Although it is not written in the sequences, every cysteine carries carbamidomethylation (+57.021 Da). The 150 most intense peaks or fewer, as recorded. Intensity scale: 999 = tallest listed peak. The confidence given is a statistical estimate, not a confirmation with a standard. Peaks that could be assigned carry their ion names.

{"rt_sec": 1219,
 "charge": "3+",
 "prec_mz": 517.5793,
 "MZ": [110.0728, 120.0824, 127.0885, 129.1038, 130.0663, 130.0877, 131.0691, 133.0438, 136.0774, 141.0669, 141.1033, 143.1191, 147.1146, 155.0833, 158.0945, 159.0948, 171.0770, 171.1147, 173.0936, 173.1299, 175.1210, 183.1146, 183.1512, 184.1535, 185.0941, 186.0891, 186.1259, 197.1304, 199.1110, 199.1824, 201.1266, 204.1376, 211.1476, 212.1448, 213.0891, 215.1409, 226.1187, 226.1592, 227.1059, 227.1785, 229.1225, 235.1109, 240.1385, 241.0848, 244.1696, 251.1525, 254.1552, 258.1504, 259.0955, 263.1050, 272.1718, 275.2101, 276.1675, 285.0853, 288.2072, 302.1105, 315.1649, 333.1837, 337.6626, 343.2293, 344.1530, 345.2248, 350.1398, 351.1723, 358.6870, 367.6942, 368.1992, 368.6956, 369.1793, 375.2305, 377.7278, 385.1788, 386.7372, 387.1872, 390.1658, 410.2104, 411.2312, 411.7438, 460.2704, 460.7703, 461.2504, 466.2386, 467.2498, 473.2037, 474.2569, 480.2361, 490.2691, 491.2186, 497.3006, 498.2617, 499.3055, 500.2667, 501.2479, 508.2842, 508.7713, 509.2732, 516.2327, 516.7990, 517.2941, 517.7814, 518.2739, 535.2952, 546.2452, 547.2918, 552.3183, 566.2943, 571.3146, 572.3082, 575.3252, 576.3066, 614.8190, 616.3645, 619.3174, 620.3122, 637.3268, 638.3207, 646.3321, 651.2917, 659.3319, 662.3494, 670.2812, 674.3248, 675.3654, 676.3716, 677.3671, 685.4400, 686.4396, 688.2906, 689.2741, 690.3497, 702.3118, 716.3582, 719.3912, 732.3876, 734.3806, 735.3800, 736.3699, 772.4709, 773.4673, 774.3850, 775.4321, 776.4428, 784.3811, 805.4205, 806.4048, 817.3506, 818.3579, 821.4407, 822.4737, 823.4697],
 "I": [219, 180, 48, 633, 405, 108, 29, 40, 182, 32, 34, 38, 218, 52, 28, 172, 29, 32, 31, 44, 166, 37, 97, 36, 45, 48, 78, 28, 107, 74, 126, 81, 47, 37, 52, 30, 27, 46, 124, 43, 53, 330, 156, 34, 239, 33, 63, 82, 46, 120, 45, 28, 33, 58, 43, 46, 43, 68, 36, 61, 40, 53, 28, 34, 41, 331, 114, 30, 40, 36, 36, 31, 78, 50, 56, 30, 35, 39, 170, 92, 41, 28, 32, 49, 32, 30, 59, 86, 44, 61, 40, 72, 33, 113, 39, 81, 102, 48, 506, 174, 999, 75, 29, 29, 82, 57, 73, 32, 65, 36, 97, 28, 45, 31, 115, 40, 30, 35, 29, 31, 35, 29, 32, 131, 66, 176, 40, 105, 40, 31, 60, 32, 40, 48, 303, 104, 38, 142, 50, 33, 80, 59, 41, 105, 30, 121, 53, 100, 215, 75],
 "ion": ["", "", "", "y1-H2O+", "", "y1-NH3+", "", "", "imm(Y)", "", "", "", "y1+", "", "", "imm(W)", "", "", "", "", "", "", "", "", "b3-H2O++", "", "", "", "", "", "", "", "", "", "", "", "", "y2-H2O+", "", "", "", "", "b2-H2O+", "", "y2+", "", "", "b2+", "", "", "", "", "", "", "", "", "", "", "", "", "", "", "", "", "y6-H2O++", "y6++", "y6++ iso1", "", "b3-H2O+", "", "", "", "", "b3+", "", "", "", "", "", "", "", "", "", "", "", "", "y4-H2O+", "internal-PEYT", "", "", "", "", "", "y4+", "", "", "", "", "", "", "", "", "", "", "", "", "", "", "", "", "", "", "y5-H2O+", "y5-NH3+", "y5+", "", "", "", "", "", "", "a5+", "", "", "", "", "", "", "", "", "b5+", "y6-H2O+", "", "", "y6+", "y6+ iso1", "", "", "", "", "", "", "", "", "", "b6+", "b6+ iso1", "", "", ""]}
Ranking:
#1 KEEEWDPEYTPK	0.99
Modified residues: none
Theoretical neutral mass: 1549.6937 Da
Mass error: +14.4 ppm
Share of listed intensity explained: 28%
Cleavages seen: 8 of 11
Source protein: Bcl-2-associated transcription factor 1 (BCLAF1, Q9NYF8)
Protein positions: 831-842
Protein's organism: Homo sapiens
Neutral mass: 1549.716 Da
Order not shown by the fragments: K1-E2, E4-W5, Y9-T10

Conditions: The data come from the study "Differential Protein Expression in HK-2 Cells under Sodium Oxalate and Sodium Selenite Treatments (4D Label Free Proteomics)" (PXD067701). The biological source of the sample is Homo sapiens. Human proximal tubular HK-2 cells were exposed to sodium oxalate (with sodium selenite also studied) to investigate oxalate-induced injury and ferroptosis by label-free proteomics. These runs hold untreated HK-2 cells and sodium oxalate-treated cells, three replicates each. Recorded for this sample: strain: HK-2; material: cells. Proteolytic enzyme: trypsin. Which instrument and fragmentation? Q Exactive and HCD.